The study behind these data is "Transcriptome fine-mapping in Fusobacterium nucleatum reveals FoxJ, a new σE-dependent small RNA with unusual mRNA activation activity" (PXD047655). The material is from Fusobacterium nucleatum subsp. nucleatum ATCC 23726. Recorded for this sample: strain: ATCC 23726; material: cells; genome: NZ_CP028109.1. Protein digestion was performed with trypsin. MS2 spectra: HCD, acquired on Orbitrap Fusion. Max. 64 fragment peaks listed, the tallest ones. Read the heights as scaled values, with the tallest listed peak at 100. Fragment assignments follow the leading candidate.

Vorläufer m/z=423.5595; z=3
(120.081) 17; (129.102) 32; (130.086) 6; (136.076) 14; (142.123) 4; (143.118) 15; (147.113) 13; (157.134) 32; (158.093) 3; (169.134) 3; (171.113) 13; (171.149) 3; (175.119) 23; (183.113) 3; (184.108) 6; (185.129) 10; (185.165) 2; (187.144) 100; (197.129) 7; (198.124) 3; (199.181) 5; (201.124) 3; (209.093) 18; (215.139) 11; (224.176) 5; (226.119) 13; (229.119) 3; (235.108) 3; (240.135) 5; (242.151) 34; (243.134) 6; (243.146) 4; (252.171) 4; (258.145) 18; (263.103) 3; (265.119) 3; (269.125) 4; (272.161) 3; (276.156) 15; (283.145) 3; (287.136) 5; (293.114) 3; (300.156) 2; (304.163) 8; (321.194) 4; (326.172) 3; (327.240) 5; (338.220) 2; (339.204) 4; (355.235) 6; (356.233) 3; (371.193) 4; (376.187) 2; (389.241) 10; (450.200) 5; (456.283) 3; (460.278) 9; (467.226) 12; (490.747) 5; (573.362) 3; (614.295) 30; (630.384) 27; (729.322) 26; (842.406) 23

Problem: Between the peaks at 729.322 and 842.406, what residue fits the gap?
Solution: gap=113.084; residue=leucine or isoleucine (L/I); residue mass=113.084

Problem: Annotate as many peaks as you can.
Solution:
157.13  a2
614.30  y4
729.32  y5
842.41  y6
175.12  y1
120.08  immonium F
136.08  immonium Y
467.23  y3
185.13  b2
304.16  y2
287.14  y2-NH3
450.20  y3-NH3
158.09  y1-NH3
356.23  internal-LNK
376.19  internal-LDF

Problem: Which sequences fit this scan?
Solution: ALNKLDFYER, 99%
Further peaks fit a co-eluting peptide: TLGLALEK/2 at m/z 422.76, with y1 147.11, b2 215.14, b3 272.16, y2 276.16, y3 389.24, b5 456.28, y4 460.28, y5 573.36, y6 630.38